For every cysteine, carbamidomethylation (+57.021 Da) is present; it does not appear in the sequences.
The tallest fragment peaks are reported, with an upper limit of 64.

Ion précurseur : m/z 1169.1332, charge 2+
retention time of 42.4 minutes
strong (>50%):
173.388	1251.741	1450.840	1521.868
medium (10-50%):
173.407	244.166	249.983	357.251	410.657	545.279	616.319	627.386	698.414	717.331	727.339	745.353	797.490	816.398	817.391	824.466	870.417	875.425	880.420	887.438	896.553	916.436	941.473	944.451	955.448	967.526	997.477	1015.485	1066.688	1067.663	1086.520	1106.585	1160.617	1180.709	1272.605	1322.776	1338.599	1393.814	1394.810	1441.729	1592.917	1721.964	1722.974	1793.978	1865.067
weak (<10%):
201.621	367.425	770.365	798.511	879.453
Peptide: VVGSMAAEAAGAAANGLVVANGVIPK (99%)
Chemical formula: C101H173N29O32S
Calculated mass: 2336.2522 Da
Precursor error: -0.2 ppm
Bonds covered: 15 of 25
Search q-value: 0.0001
Protein: NMT1/THI5 like protein (FEAC_16880, A0A0D8FTJ8)
Residues: 115-140
Organism: Ferrimicrobium acidiphilum
Observed mass: 2336.252 Da
Peak annotations:
244.166,y2
357.251,y3
545.279,b6
616.319,b7
627.386,y6
698.414,y7
727.339,b8-H2O
745.353,b8
797.490,y8
816.398,b9
887.438,b10
896.553,y9
944.451,b11
997.477,b12-H2O
1015.485,b12
1086.520,b13
1160.617,precursor-NH3++
1180.709,y12
1251.741,y13
1322.776,y14
1393.814,y15
1394.810,y15 isotope
1441.729,b17
1450.840,y16
1521.868,y17
1592.917,y18
1721.964,y19
1722.974,y19 isotope

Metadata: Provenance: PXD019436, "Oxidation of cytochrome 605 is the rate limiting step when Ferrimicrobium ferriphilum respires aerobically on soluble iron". Organism of origin: Ferrimicrobium acidiphilum DSM 19497. The sample: run type: fraction series; strain: DSM 19497; material: cells; fraction: basic reverse phase fraction 04. Digestion of the proteins employed trypsin. Data were collected with HCD fragmentation on Orbitrap Fusion.